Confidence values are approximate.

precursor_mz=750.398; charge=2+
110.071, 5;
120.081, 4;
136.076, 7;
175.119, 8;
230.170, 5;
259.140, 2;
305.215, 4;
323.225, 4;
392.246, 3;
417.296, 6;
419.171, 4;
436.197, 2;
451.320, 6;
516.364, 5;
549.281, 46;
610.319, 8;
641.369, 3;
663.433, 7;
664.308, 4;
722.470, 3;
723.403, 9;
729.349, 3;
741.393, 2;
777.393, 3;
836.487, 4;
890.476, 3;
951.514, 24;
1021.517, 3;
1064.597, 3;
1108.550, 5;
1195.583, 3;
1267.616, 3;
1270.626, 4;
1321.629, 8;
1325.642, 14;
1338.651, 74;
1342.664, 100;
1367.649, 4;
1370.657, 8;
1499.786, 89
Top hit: [TMTpro]-SSMILDIC[Carbamidomethyl]TR
Posterior probability: 0.99
Modified residues: a TMTpro tag on the N-terminus and carbamidomethylation on C8
Formula: C56[13C]7H111N15[15N]2O20S2
Matched intensity: 45%
Protein: Complement C3 (C3, P01026)
Protein's organism: Rattus norvegicus
Precursor neutral mass: 1498.781 Da
What each peak is: 175.12 is y1+ +R, 436.20 is y3+ +C[Carbamidomethyl]T, 549.28 is y4+ +I, 664.31 is y5+ +D, 777.39 is y6+ +L, 890.48 is y7+ +I, 1021.52 is y8+ +M, 1108.55 is y9+ +S, 392.25 is b1+ +[TMTpro]-S, 610.32 is b3+ +SM, 723.40 is b4+ +I, 836.49 is b5+ +L, 951.51 is b6+ +D, 1064.60 is b7+ +I, 259.14 is y2-NH3+, 419.17 is y3-NH3+, 741.39 is precursor-H2O++, 1499.79 is precursor+, 305.22 is tag ion

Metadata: The material is from Rattus norvegicus. The peptides result from digestion with trypsin. The mass spectrometer used for acquisition was Q Exactive HF.